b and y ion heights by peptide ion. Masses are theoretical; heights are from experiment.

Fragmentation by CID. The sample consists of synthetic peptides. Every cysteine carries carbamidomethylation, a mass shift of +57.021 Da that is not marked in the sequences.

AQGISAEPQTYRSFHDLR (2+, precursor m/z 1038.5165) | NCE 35
```
288.203 (0.02) y2+
403.230 (0.02) y3+
540.289 (0.02) y4+
657.320 (0.02) b7+
687.357 (0.02) y5+
710.360 (0.40) y11++
774.389 (0.08) y6+
774.881 (0.03) y12++
810.400 (0.02) y13++
837.405 (0.02) b15++
853.916 (0.01) y14++
894.919 (0.03) b16++
910.458 (0.01) y15++
930.490 (0.03) y7+
938.969 (0.05) y16++
951.461 (0.04) b17++
1002.998 (0.03) y17++
1194.601 (0.01) y9+
1302.644 (0.05) b12+
1389.676 (0.02) b13+
1419.713 (0.07) y11+
1536.744 (0.03) b14+
1673.803 (0.04) b15+
1788.830 (1.00) b16+
1901.914 (0.04) b17+
```

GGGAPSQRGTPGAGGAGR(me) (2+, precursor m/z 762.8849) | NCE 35
```
243.109 (0.03) b4+
246.156 (0.02) y2+
317.193 (0.01) y3+
340.162 (0.04) b5+
374.215 (0.05) y4+
427.194 (0.11) b6+
431.236 (0.14) y5+
435.215 (0.04) b10++
483.741 (0.03) b11++
485.762 (0.08) y11++
502.273 (0.08) y6+
512.252 (0.05) b12++
547.771 (0.06) b13++
549.792 (0.09) y12++
555.252 (0.05) b7+
559.295 (0.09) y7+
576.281 (0.06) b14++
593.308 (0.06) y13++
604.792 (0.08) b15++
640.311 (0.06) b16++
641.834 (0.50) y14++
656.347 (1.00) y8+
668.821 (0.13) b17++
677.353 (0.17) y15++
705.863 (0.26) y16++
711.353 (0.34) b8+
734.374 (0.38) y17++
757.395 (0.04) y9+
768.375 (0.03) b9+
814.417 (0.63) y10+
869.422 (0.50) b10+
966.475 (0.04) b11+
1023.497 (0.11) b12+
1094.534 (0.18) b13+
1151.555 (0.12) b14+
1208.577 (0.20) b15+
1279.614 (0.10) b16+
1336.635 (0.33) b17+
1353.698 (0.13) y15+
```

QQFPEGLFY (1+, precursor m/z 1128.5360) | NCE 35
```
404.193 (0.01) b3+
499.255 (0.02) y4+
630.288 (0.02) b5+
687.310 (0.04) b6+
725.350 (1.00) y6+
800.394 (0.24) b7+
872.419 (0.52) y7+
947.462 (0.40) b8+
```

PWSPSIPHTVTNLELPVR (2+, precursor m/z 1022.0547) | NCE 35
```
371.240 (0.07) y3+
468.224 (0.02) b4+
484.324 (0.06) y4+
520.809 (0.01) y9++
551.788 (0.01) b10++
555.256 (0.02) b5+
613.367 (0.06) y5+
639.862 (0.02) y11++
659.333 (0.01) b12++
668.340 (0.08) b6+
688.388 (0.13) y12++
726.451 (0.04) y6+
744.930 (0.05) y13++
765.393 (0.02) b7+
780.396 (0.04) b14++
788.446 (0.03) y14++
836.973 (0.19) y15++
840.494 (0.05) y7+
880.489 (0.27) y16++
902.452 (0.07) b8+
934.999 (0.02) b17++
941.541 (0.09) y8+
973.528 (0.06) y17++
1003.500 (0.21) b9+
1040.610 (0.04) y9+
1102.568 (0.04) b10+
1141.658 (0.09) y10+
1203.616 (0.01) b11+
1278.716 (0.03) y11+
1375.769 (1.00) y12+
1430.743 (0.02) b13+
1488.853 (0.02) y13+
1559.785 (0.06) b14+
1575.885 (0.02) y14+
1672.938 (0.10) y15+
1759.970 (0.03) y16+
1868.990 (0.03) b17+
```

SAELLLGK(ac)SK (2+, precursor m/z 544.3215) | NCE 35
```
159.076 (0.02) b2+
234.145 (0.09) y2+
288.119 (0.09) b3+
401.203 (0.16) b4+
404.250 (0.17) y3+
461.272 (1.00) y4+
465.287 (0.14) y8++
514.287 (0.42) b5+
574.356 (0.60) y5+
627.371 (0.66) b6+
684.393 (0.13) b7+
687.440 (0.30) y6+
800.524 (0.15) y7+
854.498 (0.18) b8+
929.567 (0.07) y8+
941.530 (0.09) b9+
```

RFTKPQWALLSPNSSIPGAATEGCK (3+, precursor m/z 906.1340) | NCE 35
```
364.165 (0.02) y3+
405.224 (0.03) b3+
445.705 (0.04) y9++
472.759 (0.02) b7++
493.208 (0.02) y4+
508.277 (0.03) b8++
533.319 (0.07) b4+
564.819 (0.08) b9++
594.255 (0.06) y5+
621.361 (0.16) b10++
630.372 (0.02) b5+
646.301 (0.03) y13++
665.292 (0.24) y6+
694.827 (0.11) y14++
713.404 (0.04) b12++
736.329 (0.03) y7+
738.343 (0.06) y15++
758.431 (0.03) b6+
770.425 (0.08) b13++
793.351 (0.09) y8+
794.885 (0.03) y16++
813.941 (0.06) b14++
851.427 (0.03) y17++
857.457 (0.20) b15++
886.946 (0.06) y18++
890.404 (1.00) y9+
913.999 (0.01) b16++
944.510 (0.04) b7+
962.526 (0.01) b17++
991.036 (0.03) b18++
1003.488 (0.08) y10+
1015.547 (0.05) b8+
1026.555 (0.07) b19++
1044.015 (0.02) y20++
1062.073 (0.02) b20++
1090.520 (0.07) y11+
1092.541 (0.05) y21++
1112.597 (0.03) b21++
1128.631 (0.06) b9+
1156.589 (0.02) y22++
1177.552 (0.10) y12+
1205.629 (0.02) b23++
1207.113 (0.02) y23++
1241.715 (0.10) b10+
1285.645 (0.04) b24++
1291.595 (0.02) y13+
1328.747 (0.10) b11+
1388.647 (0.24) y14+
1475.679 (0.14) y15+
1588.764 (0.03) y16+
```

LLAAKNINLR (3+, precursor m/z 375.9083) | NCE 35
```
175.119 (0.03) y1+
227.175 (0.20) b2+
258.169 (0.01) y4++
288.203 (0.04) y2+
298.213 (0.03) b3+
306.197 (0.03) b6++
362.739 (0.03) b7++
379.238 (0.02) y6++
402.246 (0.13) y3+
414.756 (0.06) y7++
419.761 (0.02) b8++
450.275 (1.00) y8++
506.817 (0.18) y9++
515.330 (0.09) y4+
611.388 (0.01) b6+
```

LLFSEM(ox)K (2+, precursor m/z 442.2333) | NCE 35
```
227.175 (0.40) b2+
294.148 (0.03) y2+
329.149 (0.08) y5++
374.244 (0.04) b3+
385.691 (0.03) y6++
423.191 (0.02) y3+
510.223 (0.14) y4+
657.291 (1.00) y5+
770.375 (0.05) y6+
```

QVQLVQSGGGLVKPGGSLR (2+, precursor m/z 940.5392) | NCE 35
```
288.203 (0.03) y2+
356.193 (0.06) b3+
432.257 (0.03) y4+
463.793 (0.01) y9++
469.277 (0.05) b4+
489.278 (0.04) y5+
520.814 (0.03) y11++
568.345 (0.10) b5+
586.331 (1.00) y6+
592.841 (0.01) y13++
656.870 (0.04) y14++
696.404 (0.06) b6+
706.404 (0.05) y15++
714.426 (0.42) y7+
724.915 (0.03) b15++
753.425 (0.02) b16++
762.946 (0.06) y16++
783.436 (0.03) b7+
796.941 (0.02) b17++
813.494 (0.17) y8+
826.976 (0.21) y17++
840.457 (0.06) b8+
853.483 (0.02) b18++
876.510 (0.10) y18++
897.479 (0.06) b9+
926.578 (0.04) y9+
954.500 (0.02) b10+
983.600 (0.08) y10+
1040.621 (0.12) y11+
1067.584 (0.12) b11+
1097.643 (0.26) y12+
1166.653 (0.19) b12+
1184.675 (0.37) y13+
1294.748 (0.09) b13+
1312.733 (0.36) y14+
1391.801 (0.01) b14+
1411.802 (0.15) y15+
1448.822 (0.03) b15+
1524.886 (0.06) y16+
1592.875 (0.01) b17+
1652.944 (0.01) y17+
1705.960 (0.05) b18+
```

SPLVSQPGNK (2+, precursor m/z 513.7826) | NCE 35
```
185.092 (0.07) b2+
298.176 (0.29) b3+
318.177 (0.01) y3+
397.245 (0.35) b4+
415.230 (0.44) y4+
421.740 (0.16) y8++
470.267 (0.17) y9++
484.277 (0.15) b5+
543.289 (0.17) y5+
612.335 (0.19) b6+
630.321 (1.00) y6+
729.389 (0.36) y7+
766.409 (0.01) b8+
842.473 (0.15) y8+
880.452 (0.03) b9+
```

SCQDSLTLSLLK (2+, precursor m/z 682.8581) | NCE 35
```
248.070 (0.30) b2+
260.197 (0.08) y2+
373.281 (0.10) y3+
376.129 (0.09) b3+
460.313 (0.56) y4+
491.155 (0.19) b4+
559.327 (0.12) y10++
573.397 (0.26) y5+
578.188 (0.10) b5+
639.342 (0.20) y11++
674.445 (0.98) y6+
691.272 (0.03) b6+
787.529 (0.27) y7+
792.319 (0.09) b7+
874.561 (0.40) y8+
905.403 (0.15) b8+
989.588 (0.63) y9+
992.435 (0.06) b9+
1105.519 (0.04) b10+
1117.646 (1.00) y10+
1218.604 (0.11) b11+
```